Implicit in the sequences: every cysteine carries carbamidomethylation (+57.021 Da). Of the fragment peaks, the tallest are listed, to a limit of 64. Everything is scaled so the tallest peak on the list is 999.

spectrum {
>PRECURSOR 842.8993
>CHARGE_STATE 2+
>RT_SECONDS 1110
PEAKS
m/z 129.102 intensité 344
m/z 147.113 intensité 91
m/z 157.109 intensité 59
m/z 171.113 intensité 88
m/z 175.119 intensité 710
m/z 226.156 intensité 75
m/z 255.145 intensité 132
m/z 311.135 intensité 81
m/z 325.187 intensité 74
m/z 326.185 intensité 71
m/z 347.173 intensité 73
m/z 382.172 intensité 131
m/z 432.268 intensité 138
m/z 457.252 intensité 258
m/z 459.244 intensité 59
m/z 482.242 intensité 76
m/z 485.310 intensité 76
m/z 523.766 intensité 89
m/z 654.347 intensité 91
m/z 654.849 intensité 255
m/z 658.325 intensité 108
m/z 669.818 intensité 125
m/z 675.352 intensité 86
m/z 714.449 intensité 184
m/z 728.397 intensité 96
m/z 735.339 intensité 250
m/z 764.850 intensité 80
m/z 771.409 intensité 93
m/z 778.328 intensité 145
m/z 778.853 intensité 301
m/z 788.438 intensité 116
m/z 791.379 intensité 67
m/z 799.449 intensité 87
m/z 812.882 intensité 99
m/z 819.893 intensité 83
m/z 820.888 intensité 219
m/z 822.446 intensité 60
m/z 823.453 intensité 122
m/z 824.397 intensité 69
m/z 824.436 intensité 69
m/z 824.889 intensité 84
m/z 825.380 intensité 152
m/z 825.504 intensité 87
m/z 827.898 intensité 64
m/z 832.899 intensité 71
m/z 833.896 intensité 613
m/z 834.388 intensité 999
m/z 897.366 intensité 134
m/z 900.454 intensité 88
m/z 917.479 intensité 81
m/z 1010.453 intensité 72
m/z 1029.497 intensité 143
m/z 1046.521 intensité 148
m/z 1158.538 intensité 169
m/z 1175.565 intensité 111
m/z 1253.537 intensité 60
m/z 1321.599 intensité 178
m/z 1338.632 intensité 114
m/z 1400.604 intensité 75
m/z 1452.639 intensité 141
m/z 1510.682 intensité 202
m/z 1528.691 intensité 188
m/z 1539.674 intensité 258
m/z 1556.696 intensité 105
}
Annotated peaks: 157.109 [y1-H2O], 175.119 [y1], 347.173 [b3], 432.268 [y3], 459.244 [y7 2+], 523.766 [y8 2+], 658.325 [y5-NH3], 669.818 [y10 2+], 675.352 [y5], 735.339 [y11 2+], 771.409 [y6-NH3], 778.853 [y12 2+], 788.438 [y6], 833.896 [prec-H2O 2+], 834.388 [prec-NH3 2+], 897.366 [b7], 900.454 [y7-NH3], 917.479 [y7], 1010.453 [b8], 1029.497 [y8-NH3], 1046.521 [y8], 1158.538 [y9-NH3], 1175.565 [y9], 1253.537 [b10], 1321.599 [y10-NH3], 1338.632 [y10], 1452.639 [y11-NH3], 1510.682 [b12], 1539.674 [y12-NH3], 1556.696 [y12]
Sequence: KSMYEEEINETRR - 0.99
Molecular formula: C69H113N21O26S | Calculated monoisotopic mass: 1683.7886 Da | Matched intensity: 60% | Protein: Lamin-B1 (LMNB1, P20700) | Protein positions: 209-221 | Observed mass: 1683.784 Da | Order not fixed by the main ion series: N9-E10, T11-R12

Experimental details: Species of origin: Homo sapiens. Sample conditions: clinical group: histologically normal; time: adult; material: natural killer cells; extract: basic reversed-phase peptide fractionation; method: basic reversed-phase fractionation, LTQ Orbitrap Elite; fraction: 02. The protease here was trypsin. Ions fragmented via HCD.